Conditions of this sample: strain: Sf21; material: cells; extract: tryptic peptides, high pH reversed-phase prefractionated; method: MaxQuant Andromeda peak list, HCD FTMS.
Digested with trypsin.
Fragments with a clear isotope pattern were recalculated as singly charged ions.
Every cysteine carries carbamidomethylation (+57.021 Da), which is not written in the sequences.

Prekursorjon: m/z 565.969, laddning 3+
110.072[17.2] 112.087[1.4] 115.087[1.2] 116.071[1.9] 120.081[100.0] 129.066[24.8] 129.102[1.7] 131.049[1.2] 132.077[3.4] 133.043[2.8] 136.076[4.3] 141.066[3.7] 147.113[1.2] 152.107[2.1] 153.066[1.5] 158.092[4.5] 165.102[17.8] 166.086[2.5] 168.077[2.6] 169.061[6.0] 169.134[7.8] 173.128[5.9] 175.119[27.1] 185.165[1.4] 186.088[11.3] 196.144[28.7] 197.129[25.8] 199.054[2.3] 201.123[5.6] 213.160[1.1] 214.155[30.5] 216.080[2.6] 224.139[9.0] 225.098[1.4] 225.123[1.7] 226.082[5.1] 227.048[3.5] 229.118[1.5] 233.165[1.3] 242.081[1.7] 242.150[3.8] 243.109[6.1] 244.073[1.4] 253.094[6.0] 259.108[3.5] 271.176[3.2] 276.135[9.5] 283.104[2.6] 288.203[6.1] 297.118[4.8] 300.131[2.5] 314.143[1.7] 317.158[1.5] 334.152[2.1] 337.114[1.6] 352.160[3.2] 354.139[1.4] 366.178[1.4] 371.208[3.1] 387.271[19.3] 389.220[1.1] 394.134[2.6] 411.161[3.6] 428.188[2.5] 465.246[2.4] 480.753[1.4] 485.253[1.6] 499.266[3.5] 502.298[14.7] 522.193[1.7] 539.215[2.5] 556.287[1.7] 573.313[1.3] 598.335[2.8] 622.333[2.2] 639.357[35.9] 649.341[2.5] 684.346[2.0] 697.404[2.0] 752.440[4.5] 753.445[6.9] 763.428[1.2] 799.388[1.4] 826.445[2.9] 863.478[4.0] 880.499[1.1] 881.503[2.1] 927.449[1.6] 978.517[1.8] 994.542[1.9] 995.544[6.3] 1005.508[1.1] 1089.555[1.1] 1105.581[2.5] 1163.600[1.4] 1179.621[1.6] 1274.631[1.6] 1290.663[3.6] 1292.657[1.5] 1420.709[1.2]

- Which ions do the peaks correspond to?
    120.081 immonium F
  639.357 y5
  214.155 a2
  175.119 y1
  387.271 y3
  110.072 immonium H
  502.298 y4
  186.088 int. QG
  276.135 int. FQ
  224.139 b2-H2O
  288.203 y2
  243.109 int. QN
  253.094 int. HD
  158.092 y1-NH3
  752.440 y6
  863.478 y7-NH3
  242.150 b2
  1290.663 y11-NH3
  499.266 b4-H2O
  352.160 int. HDV
  271.176 y2-NH3
  371.208 b3-H2O
  428.188 int. QGQN
  300.131 int. GQN
  1105.581 y9-NH3
  465.246 int. IHDV
  622.333 y5-NH3
  684.346 b6-H2O
  994.542 y8
  556.287 b5-H2O
  225.123 b2-NH3
  314.143 int. QGQ
  1179.621 y10
  225.098 int. HD-CO
  366.178 int. IHD
  112.087 immonium R-NH3
  185.165 int. VL-CO
  389.220 b3
  213.160 int. VL
  880.499 y7

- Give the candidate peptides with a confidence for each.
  {"QIFQGQNQIHDVLR": "confident"}

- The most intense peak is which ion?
  It is immonium F at m/z 120.081: the immonium ion of phenylalanine.

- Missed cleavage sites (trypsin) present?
  No.

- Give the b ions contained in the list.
  b2 and b3.